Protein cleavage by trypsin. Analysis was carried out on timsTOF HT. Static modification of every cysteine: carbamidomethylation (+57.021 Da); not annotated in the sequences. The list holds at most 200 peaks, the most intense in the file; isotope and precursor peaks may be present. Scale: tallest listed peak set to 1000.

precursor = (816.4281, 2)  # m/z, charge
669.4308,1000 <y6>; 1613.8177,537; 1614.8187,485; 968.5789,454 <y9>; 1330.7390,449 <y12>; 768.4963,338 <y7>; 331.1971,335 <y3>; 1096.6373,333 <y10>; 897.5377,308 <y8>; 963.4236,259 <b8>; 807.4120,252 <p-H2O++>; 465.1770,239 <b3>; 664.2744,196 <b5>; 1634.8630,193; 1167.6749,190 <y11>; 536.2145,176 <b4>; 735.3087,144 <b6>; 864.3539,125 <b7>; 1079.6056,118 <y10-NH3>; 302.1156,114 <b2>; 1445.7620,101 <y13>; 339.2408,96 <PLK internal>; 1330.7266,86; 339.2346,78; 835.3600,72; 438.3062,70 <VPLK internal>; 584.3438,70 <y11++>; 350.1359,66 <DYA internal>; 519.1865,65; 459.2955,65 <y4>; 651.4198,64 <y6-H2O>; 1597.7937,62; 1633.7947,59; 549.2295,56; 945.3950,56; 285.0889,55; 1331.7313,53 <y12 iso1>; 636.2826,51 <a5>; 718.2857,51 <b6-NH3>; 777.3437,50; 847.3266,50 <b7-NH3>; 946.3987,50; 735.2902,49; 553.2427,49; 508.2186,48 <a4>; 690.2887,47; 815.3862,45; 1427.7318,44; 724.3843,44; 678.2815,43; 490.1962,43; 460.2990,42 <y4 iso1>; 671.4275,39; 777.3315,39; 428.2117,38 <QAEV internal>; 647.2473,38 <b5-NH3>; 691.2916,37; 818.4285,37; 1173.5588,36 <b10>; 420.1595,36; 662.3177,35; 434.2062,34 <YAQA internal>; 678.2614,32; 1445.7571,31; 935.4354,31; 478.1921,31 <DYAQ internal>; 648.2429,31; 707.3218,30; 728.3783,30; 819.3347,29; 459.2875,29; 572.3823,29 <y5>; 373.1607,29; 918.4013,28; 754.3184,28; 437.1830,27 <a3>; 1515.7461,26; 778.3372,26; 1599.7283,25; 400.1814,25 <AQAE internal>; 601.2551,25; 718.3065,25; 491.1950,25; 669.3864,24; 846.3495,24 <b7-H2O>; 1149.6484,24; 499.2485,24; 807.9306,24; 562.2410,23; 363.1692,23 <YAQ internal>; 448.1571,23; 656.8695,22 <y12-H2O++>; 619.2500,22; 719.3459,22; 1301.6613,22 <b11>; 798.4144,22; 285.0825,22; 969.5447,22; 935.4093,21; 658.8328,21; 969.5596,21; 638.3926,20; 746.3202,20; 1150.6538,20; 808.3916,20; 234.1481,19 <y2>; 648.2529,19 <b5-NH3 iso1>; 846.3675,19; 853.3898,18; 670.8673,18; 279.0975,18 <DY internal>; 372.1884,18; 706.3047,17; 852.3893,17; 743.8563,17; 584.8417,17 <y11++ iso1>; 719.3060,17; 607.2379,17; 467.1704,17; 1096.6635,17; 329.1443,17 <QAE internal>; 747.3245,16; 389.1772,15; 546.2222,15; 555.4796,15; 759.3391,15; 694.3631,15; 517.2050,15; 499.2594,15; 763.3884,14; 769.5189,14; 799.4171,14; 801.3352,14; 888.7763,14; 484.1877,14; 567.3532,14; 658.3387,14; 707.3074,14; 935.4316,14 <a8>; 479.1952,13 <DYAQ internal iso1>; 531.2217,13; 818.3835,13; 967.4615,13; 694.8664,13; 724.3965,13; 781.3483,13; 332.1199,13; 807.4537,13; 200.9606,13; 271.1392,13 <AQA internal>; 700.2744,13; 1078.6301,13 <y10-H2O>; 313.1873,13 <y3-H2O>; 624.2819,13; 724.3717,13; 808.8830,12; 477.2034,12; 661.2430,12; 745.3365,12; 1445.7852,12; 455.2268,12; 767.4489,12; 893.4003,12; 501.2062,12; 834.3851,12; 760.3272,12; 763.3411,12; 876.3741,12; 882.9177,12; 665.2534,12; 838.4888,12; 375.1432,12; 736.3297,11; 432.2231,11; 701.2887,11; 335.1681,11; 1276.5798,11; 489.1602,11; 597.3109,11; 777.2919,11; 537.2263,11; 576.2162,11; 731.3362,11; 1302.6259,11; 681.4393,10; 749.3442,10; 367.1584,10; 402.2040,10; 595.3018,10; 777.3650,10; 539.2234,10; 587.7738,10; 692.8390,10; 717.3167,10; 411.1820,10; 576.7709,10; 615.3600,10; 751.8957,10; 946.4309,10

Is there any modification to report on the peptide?
No, none to report.

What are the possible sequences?
WDYAQAEVPLKPSK (confident)

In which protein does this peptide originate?
DUF2911 domain-containing protein (D1632_09530, A0A3M7LCW6), residues 162 to 175.

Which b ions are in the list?
b2, b3, b4, b5, b6, b7, b8, b10 and b11.

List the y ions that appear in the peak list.
y2, y3, y4, y5, y6, y7, y8, y9, y10, y11, y12 and y13.